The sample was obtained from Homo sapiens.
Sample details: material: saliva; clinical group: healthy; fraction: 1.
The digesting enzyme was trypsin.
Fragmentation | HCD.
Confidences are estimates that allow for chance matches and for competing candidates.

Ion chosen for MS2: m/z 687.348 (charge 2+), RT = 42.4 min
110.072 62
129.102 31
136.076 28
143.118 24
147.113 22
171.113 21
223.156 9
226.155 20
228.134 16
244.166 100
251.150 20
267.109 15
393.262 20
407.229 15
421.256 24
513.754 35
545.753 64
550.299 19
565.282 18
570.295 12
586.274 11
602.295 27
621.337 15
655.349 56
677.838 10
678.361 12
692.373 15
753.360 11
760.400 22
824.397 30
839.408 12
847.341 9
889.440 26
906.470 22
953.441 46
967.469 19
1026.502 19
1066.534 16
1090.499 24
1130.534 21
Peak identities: 147.113: y(1) +K, 244.166: y(2) +P, 407.229: y(3) +Y, 753.360: y(6) +AM[+15.9949]Q, 824.397: y(7) +A, 953.441: y(8) +E, 1090.499: y(9) +H, 545.753: y(9)²⁺, 602.295: y(10)²⁺ +L, 171.113: b(2) +GI, 421.256: b(4) +LH, 550.299: b(5) +E, 621.337: b(6) +A, 692.373: b(7) +A, 839.408: b(8) +M[+15.9949], 967.469: b(9) +Q, 1130.534: b(10) +Y, 129.102: y(1)-H2O, 226.155: y(2)-H2O, 760.400: y(7)-CH4SO, 889.440: y(8)-CH4SO, 1026.502: y(9)-CH4SO, 513.754: y(9)-CH4SO²⁺, 570.295: y(10)-CH4SO²⁺, 1066.534: b(10)-CH4SO, 143.118: a(2), 393.262: a(4), 655.349: precursor-CH4SO²⁺, 223.156: internal-LH-CO, 251.150: internal-LH, 267.109: internal-HE, 110.072: imm(H), 136.076: imm(Y)
Leading candidate: GILHEAAM[+15.9949]QYPK (prob. 99%)
Explained intensity: 90%; Protein match: Dedicator of cytokinesis protein 9 (DOCK9, Q9BZ29); Taxon: Homo sapiens; Measured neutral mass: 1372.681 Da; Residues the ladder does not order: G1-I2